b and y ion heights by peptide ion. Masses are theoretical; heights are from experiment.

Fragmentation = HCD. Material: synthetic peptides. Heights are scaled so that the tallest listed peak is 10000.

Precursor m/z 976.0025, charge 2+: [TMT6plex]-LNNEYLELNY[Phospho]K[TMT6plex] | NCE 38
> 343.254(4600) (b1)
> 376.276(4900) (y1)
> 457.297(3000) (b2)
> 571.340(2400) (b3)
> 619.305(2300) (y2)
> 700.383(6099) (b4)
> 733.348(2800) (y3)
> 846.432(3701) (y4)
> 863.446(4299) (b5)
> 976.530(10000) (b6)
> 1088.559(1899) (y6)
> 1105.573(4399) (b7)
> 1218.657(1400) (b8)
> 1251.622(1200) (y7)
> 1332.700(1000) (b9)
> 1380.665(300) (y8)
> 1575.729(200) (b10)
> 1608.751(500) (y10)

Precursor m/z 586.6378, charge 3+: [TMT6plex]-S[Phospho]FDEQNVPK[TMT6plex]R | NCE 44
> 175.119(10000) (y1)
> 315.218(3000) (y3^2)
> 364.753(1500) (y4^2)
> 397.169(1300) (b1)
> 421.774(800) (y5^2)
> 485.803(3101) (y6^2)
> 532.377(200) (y2)
> 550.325(6001) (y7^2)
> 607.838(1100) (y8^2)
> 629.430(3000) (y3)
> 659.264(1700) (b3)
> 681.372(1200) (y9^2)
> 728.498(400) (y4)
> 788.307(700) (b4)
> 842.541(800) (y5)
> 1030.408(300) (b6)
> 1099.642(300) (y7)
> 1214.669(300) (y8)

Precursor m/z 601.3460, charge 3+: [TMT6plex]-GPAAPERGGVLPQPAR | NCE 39
> 175.119(8101) (y1)
> 246.156(200) (y2)
> 284.664(1100) (y5^2)
> 287.192(2300) (b1)
> 341.206(300) (y6^2)
> 343.209(2500) (y3)
> 384.244(100) (b2)
> 454.761(2300) (b7^2)
> 455.282(2900) (b3)
> 471.267(400) (y4)
> 483.272(300) (b8^2)
> 511.783(700) (b9^2)
> 525.812(3701) (y10^2)
> 526.319(10000) (b4)
> 561.317(3601) (b10^2)
> 568.320(6602) (y5)
> 590.333(200) (y11^2)
> 617.859(9399) (b11^2)
> 623.371(200) (b5)
> 638.860(1100) (y12^2)
> 666.385(1400) (b12^2)
> 674.378(900) (y13^2)
> 681.404(2100) (y6)
> 709.897(300) (y14^2)
> 730.415(7202) (b13^2)
> 752.414(1600) (b6)
> 758.423(2300) (y15^2)
> 778.941(600) (b14^2)
> 780.473(400) (y7)
> 814.460(2300) (b15^2)
> 837.494(700) (y8)
> 894.516(2900) (y9)
> 1121.626(200) (b10)
> 1234.711(300) (b11)
> 1276.712(200) (y12)

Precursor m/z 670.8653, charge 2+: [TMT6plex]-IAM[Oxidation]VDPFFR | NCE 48
> 175.119(3601) (y1)
> 322.187(800) (y2)
> 343.254(3101) (b1)
> 414.291(2900) (b2)
> 469.256(300) (y3)
> 561.327(500) (b3)
> 566.309(10000) (y4)
> 775.422(200) (b5)

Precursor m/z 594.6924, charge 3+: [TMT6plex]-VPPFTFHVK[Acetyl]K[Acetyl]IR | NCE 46
> 175.119(1801) (y1)
> 288.203(500) (y2)
> 329.239(10000) (b1)
> 426.291(900) (b2)
> 432.774(800) (y6^2)
> 458.309(900) (y3)
> 528.297(300) (b7^2)
> 628.414(2900) (y4)
> 670.413(1400) (b4)
> 727.482(3799) (y5)
> 771.460(1100) (b5)
> 864.541(2000) (y6)
> 918.529(400) (b6)
> 1011.610(600) (y7)
> 1112.657(500) (y8)
> 1259.726(300) (y9)

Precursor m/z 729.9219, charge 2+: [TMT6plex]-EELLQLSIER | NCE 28
> 175.119(10000) (y1)
> 304.162(700) (y2)
> 359.213(3401) (b1)
> 417.246(900) (y3)
> 488.255(4800) (b2)
> 504.278(2200) (y4)
> 601.339(3201) (b3)
> 617.362(1200) (y5)
> 714.424(3701) (b4)
> 745.420(2300) (y6)
> 842.482(3601) (b5)
> 858.504(2800) (y7)
> 955.566(2700) (b6)
> 971.588(2800) (y8)
> 1042.598(1700) (b7)
> 1100.631(3000) (y9)
> 1155.682(900) (b8)
> 1284.725(5698) (b9)

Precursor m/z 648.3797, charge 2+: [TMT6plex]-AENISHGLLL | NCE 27
> 245.186(400) (y2)
> 441.238(1200) (b6^2)
> 469.748(6602) (b7^2)
> 526.290(10000) (b8^2)
> 544.293(100) (b3)
> 552.350(400) (y5)
> 582.832(7998) (b9^2)
> 657.377(500) (b4)
> 744.409(1000) (b5)
> 881.468(500) (b6)